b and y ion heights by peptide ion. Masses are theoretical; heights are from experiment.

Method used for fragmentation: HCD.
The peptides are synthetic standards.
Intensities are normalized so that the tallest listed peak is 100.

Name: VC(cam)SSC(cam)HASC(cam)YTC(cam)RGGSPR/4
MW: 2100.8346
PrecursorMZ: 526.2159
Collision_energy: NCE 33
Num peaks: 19
175.119 28 y1
260.106 9 b2
272.172 27 y2
395.193 6 y7²⁺
445.717 8 y8²⁺
473.247 8 y5
503.554 21 y13³⁺
527.248 12 y9²⁺
556.898 17 y14³⁺
585.908 21 y15³⁺
607.264 26 y10²⁺
614.919 98 y16³⁺
650.780 67 y11²⁺
668.263 100 y17³⁺
686.298 72 y12²⁺
754.828 45 y13²⁺
834.843 17 y14²⁺
878.359 12 y15²⁺
921.875 7 y16²⁺

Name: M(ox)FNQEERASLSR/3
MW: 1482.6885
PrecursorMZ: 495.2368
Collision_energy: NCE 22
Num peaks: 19
175.119 1 y1
188.121 1 y3²⁺
231.637 1 y4²⁺
262.151 1 y2
295.111 8 b2
345.206 4 y6²⁺
375.235 2 y3
409.154 2 b3
409.728 12 y7²⁺
474.249 100 y8²⁺
476.203 1 b7²⁺
511.722 1 b8²⁺
533.304 2 y5
537.213 1 b4
538.278 12 y9²⁺
555.238 1 b9²⁺
595.300 54 y10²⁺
666.255 1 b5
668.834 16 y11²⁺

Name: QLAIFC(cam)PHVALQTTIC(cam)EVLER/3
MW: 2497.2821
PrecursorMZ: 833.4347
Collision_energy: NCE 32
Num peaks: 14
175.119 49 y1
242.150 41 b2
313.187 31 b3
681.358 26 y11²⁺
805.387 84 y6
883.467 50 y15²⁺
918.471 55 y7
1019.519 57 y8
1037.016 29 y17²⁺
1120.567 100 y9
1129.077 65 y19²⁺
1248.625 48 y10
1361.709 55 y11
1432.746 92 y12

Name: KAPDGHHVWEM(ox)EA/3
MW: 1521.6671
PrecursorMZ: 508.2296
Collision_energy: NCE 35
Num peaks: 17
200.139 54 b2
219.098 13 y2
297.192 2 b3
303.653 2 b6²⁺
366.133 12 y3
372.183 46 b7²⁺
412.219 23 b4
421.717 50 b8²⁺
469.241 6 b5
514.757 42 b9²⁺
579.278 100 b10²⁺
606.299 24 b6
652.796 36 b11²⁺
717.317 12 b12²⁺
743.358 12 b7
842.427 17 b8
1028.506 2 b9

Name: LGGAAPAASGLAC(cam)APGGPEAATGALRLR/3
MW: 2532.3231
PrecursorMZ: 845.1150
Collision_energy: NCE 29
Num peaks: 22
171.113 3 b2
175.119 12 y1
228.134 3 b3
288.203 2 y2
299.171 3 b4
467.261 33 b6
538.298 21 b7
606.346 2 y12²⁺
609.336 17 b8
683.383 21 y14²⁺
696.367 7 b9
718.902 11 y15²⁺
753.389 4 b10
798.917 27 y16²⁺
834.436 33 y17²⁺
866.473 3 b11
890.978 16 y18²⁺
919.489 55 y19²⁺
937.510 3 b12
963.005 89 y20²⁺
998.523 97 y21²⁺
1034.042 100 y22²⁺

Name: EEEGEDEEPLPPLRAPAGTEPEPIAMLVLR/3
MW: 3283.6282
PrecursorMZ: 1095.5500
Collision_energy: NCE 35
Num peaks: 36
175.119 29 y1
259.092 27 b2
288.203 7 y2
387.271 4 y3
388.135 7 b3
445.157 4 b4
456.789 3 y8²⁺
500.355 7 y4
569.836 1 y10²⁺
574.199 2 b5
631.396 9 y5
689.226 7 b6
702.433 18 y6
815.517 4 y7
818.269 3 b7
911.006 6 y17²⁺
912.570 60 y8
947.311 2 b8
967.548 4 y18²⁺
1016.075 17 y19²⁺
1041.613 3 y9
1064.601 100 y20²⁺
1121.143 6 y21²⁺
1138.665 65 y10
1169.669 95 y22²⁺
1234.191 13 y23²⁺
1267.708 6 y11
1298.712 10 y24²⁺
1356.225 8 y25²⁺
1368.755 2 y12
1420.747 2 y26²⁺
1425.777 6 y13
1449.257 4 y27²⁺
1496.814 2 y14
1593.867 16 y15
1664.904 9 y16

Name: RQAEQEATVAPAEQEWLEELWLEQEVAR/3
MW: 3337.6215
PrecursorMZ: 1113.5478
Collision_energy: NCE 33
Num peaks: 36
175.119 27 y1
246.156 23 y2
285.167 3 b2
345.224 20 y3
356.204 2 b3
407.196 2 b7²⁺
457.720 7 b8²⁺
474.267 18 y4
485.247 10 b4
542.773 2 b10²⁺
591.299 3 b11²⁺
602.326 39 y5
613.305 9 b5
731.368 53 y6
742.348 19 b6
755.368 2 b14²⁺
813.385 18 b7
819.890 11 b15²⁺
844.452 58 y7
912.929 6 b16²⁺
914.433 17 b8
969.471 12 b17²⁺
1013.501 57 b9
1030.532 82 y8
1084.538 100 b10
1143.616 28 y9
1181.591 3 b11
1252.628 10 b12
1272.658 25 y10
1381.671 11 b13
1401.701 32 y11
1509.729 4 b14
1514.785 19 y12
1638.772 11 b15
1700.864 7 y13
1829.907 3 y14

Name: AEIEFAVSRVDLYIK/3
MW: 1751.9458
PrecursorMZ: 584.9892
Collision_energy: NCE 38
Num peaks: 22
147.113 73 y1
201.087 100 b2
260.197 46 y2
314.171 8 b3
423.260 12 y3
443.214 2 b4
453.774 1 y7²⁺
497.290 3 y8²⁺
536.344 16 y4
546.824 7 y9²⁺
582.343 15 y10²⁺
651.371 3 y5
655.877 24 y11²⁺
720.398 20 y12²⁺
750.440 3 y6
776.940 9 y13²⁺
841.462 1 y14²⁺
993.573 10 y8
1092.641 10 y9
1163.678 13 y10
1310.747 8 y11
1439.789 3 y12

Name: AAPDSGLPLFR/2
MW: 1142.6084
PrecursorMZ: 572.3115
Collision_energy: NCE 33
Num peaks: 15
143.081 6 b2
175.119 7 y1
240.134 1 b3
322.187 3 y2
435.271 2 y3
499.215 1 b6
501.274 86 y9²⁺
532.324 100 y4
536.793 2 y10²⁺
612.299 1 b7
645.408 10 y5
702.430 25 y6
789.462 81 y7
904.489 70 y8
1001.541 22 y9

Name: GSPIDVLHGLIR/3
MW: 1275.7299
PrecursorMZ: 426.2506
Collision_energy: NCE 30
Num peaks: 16
145.061 31 b2
175.119 15 y1
288.203 7 y2
298.187 50 y5²⁺
354.729 29 y6²⁺
401.287 8 y3
404.264 22 y7²⁺
458.309 100 y4
461.777 86 y8²⁺
518.319 67 y9²⁺
566.846 33 y10²⁺
595.367 80 y5
708.452 44 y6
807.520 17 y7
922.547 57 y8
1035.631 9 y9

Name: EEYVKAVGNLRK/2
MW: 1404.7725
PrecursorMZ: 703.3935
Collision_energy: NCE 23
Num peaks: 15
147.113 10 y1
259.092 13 b2
422.156 50 b3
492.819 23 y9²⁺
521.224 27 b4
574.351 52 y10²⁺
587.362 49 y5
630.341 43 b11²⁺
638.872 31 y11²⁺
686.431 36 y6
720.356 27 b6
757.468 100 y7
819.425 32 b7
885.563 57 y8
984.631 13 y9

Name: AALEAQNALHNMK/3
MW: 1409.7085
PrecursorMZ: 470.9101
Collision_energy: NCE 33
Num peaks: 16
143.081 28 b2
147.113 100 y1
256.166 6 b3
278.153 6 y2
385.208 5 b4
392.196 13 y3
414.213 45 y7²⁺
513.761 22 y9²⁺
529.255 25 y4
578.282 14 y10²⁺
634.824 7 y11²⁺
642.339 19 y5
713.376 12 y6
827.419 47 y7
955.478 6 y8
1026.515 10 y9

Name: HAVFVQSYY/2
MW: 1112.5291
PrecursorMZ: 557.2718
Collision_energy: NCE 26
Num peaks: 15
182.081 100 y1
209.103 11 b2
277.658 9 b5²⁺
308.172 15 b3
341.687 37 b6²⁺
345.145 60 y2
385.203 29 b7²⁺
432.177 10 y3
455.240 35 b4
466.735 2 b8²⁺
554.309 68 b5
560.235 5 y4
682.367 59 b6
769.399 91 b7
932.462 34 b8